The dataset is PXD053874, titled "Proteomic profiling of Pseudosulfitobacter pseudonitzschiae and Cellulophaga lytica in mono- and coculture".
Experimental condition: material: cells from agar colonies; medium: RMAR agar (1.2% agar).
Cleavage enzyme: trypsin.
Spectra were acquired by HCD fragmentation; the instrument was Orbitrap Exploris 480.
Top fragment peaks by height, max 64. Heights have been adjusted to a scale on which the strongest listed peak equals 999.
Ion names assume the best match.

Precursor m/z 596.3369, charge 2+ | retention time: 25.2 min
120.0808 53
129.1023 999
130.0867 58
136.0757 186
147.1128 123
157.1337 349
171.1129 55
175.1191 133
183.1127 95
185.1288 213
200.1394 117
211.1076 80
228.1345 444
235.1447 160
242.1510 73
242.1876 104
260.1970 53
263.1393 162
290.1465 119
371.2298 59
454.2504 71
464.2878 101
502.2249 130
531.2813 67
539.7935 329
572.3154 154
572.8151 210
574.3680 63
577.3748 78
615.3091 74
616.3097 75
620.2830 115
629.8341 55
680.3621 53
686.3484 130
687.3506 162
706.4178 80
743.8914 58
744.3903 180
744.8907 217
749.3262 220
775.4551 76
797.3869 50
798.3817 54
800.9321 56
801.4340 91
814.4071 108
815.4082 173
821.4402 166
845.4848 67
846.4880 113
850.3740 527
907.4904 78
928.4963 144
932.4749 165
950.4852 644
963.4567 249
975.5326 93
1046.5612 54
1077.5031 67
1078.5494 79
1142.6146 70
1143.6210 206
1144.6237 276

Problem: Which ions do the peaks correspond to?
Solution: 147.11 (y1 +K); 260.20 (y2 +I); 464.29 (y4 +GF); 577.37 (y5 +I); 706.42 (y6 +E); 821.44 (y7 +D); 950.49 (y8 +E); 539.79 (y9 2+ +K); 242.19 (b2 +LK); 371.23 (b3 +E); 615.31 (b5 +DE); 932.47 (b8 +IGF); 129.10 (y1-H2O); 130.09 (y1-NH3); 531.28 (y9-NH3 2+); 120.08 (imm F)

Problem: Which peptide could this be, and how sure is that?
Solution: LKEDEIGFIK [99%]

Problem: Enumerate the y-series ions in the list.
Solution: y1, y2, y4, y5, y6, y7, y8 and y9.

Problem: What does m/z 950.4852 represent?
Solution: The signal at m/z 950.4852 is annotated y8: the last 8 residues (EDEIGFIK), charge 1+.

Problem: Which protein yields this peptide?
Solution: Peptidase M1 membrane alanine aminopeptidase (Celly_1304, F0RH91, Cellulophaga lytica), residues 106 to 115.

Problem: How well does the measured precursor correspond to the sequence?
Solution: A theoretical m/z of 596.3346 puts the error at +3.8 ppm.